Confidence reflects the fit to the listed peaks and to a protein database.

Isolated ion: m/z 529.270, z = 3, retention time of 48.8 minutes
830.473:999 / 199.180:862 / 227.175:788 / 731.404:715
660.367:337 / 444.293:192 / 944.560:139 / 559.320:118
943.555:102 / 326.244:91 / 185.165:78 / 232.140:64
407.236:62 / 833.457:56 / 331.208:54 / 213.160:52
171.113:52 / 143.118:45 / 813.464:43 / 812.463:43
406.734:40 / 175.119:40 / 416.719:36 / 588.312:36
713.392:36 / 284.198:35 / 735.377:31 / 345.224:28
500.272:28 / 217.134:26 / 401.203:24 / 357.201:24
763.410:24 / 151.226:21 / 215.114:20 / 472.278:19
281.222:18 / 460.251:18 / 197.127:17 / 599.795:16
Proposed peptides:
1. LANAPEGTPFQDLGR: 90%
Modified residues: none | Formula: C69H108N20O23 | Calculated monoisotopic mass: 1584.7896 Da | Bond coverage: 7 of 14 | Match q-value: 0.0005 | Stretches of unproven order: L1-T8
Fragment matches:
y1: 175.119
y2-NH3: 215.114
y2: 232.140
y3: 345.224
y7++: 416.719
y4: 460.251
y5: 588.312
y11-H2O++: 599.795
y6: 735.377
Looks chimeric with: ILVATDLVGR, 2+, precursor 528.82. Ions: b2 227.175, b3 326.244, y3 331.208, y4 444.293, y5 559.320, y6 660.367, y7 731.404, y8 830.473, y9 943.555

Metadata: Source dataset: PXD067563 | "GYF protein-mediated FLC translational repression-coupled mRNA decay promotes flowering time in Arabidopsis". The material is from Arabidopsis thaliana. The sample: material: seedlings; time: 1 week old; genotype: gyf-1 complemented with pGYF1-GYF1-GFP; treatment: GFP-Trap pull-down; extract: GFP-Trap immunoprecipitate, on-bead digest. The peptides come from proteins digested with trypsin. The fragmentation method was HCD, and the measurements were made on Orbitrap Eclipse.